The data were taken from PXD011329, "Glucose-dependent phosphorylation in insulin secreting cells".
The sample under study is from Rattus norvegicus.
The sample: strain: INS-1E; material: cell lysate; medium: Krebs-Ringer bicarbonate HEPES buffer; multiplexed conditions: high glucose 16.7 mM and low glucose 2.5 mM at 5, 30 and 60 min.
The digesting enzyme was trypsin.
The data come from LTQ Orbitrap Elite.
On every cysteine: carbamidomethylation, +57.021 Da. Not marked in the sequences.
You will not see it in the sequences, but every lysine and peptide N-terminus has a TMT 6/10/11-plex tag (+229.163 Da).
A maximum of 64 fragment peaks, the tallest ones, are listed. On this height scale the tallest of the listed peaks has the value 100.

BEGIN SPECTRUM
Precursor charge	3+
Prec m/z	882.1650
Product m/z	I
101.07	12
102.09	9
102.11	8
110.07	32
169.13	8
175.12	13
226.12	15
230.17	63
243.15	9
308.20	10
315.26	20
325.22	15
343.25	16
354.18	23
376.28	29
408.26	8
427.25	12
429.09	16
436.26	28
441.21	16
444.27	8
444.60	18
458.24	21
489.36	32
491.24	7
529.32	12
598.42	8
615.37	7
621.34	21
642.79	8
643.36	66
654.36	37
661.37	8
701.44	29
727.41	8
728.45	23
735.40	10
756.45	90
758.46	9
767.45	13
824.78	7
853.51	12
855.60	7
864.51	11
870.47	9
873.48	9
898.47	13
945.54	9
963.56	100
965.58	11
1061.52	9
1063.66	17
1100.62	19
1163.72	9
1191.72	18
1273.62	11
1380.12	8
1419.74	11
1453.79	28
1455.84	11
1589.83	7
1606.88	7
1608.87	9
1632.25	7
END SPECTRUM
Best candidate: GLENLPPLQPQQHPVLPVPGER [98%]
Modified residues: only the fixed ones | Error: +1.2 ppm | Backbone bonds with an ion: 12 of 21 | Protein match: Methionine--tRNA ligase, cytoplasmic (Mars1, D3Z941) | Protein's organism: Rattus norvegicus | Precursor neutral mass: 2643.473 Da | Order not fixed by the main ion series: G1-E3, P7-L8, P10-Q12, P14-V15, P17-V18, P19-E21
What each peak is:
mz,ion
101.07,imm. Q
110.07,imm. H
175.12,y1
226.12,internal QP
230.17,whole tag
308.20,internal LPP
354.18,internal QPQ
436.26,internal PPLQ
441.21,y4-NH3
458.24,y4
491.24,internal PQQH
529.32,b3
615.37,a4
643.36,b4
654.36,y6
661.37,internal PPLQPQ
727.41,y13^2+
728.45,a5
756.45,b5
767.45,y7
853.51,b6
945.54,y9-H2O
963.56,y9
1063.66,b8
1100.62,y10
1191.72,b9
1453.79,y13